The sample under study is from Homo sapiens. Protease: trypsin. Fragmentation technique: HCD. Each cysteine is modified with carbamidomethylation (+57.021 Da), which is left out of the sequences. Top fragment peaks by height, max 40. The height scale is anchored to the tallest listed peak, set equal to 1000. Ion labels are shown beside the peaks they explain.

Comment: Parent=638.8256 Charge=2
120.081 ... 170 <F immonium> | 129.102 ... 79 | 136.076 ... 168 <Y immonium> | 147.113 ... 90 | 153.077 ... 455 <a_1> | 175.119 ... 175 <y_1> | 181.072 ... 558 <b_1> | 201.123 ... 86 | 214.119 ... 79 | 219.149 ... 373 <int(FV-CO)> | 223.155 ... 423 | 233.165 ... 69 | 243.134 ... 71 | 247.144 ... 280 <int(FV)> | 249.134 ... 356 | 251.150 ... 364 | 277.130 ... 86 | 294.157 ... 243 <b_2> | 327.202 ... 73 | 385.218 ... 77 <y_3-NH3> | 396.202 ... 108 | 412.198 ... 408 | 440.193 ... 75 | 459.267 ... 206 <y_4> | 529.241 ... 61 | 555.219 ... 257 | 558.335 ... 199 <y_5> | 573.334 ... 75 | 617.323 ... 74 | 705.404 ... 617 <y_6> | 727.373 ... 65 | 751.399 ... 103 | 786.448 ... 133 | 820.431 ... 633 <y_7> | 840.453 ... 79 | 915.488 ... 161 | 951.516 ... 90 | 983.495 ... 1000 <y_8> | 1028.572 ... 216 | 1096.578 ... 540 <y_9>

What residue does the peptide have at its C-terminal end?
Arginine (R)

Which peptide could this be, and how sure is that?
* [Carbamyl]-HLYDFVGNIR: very high

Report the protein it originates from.
Phospholipid-transporting ATPase IA (ATP8A1, Q9Y2Q0), residues 227 to 236.

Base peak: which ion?
m/z 983.495: y_8, the last 8 residues (YDFVGNIR), charge 1+.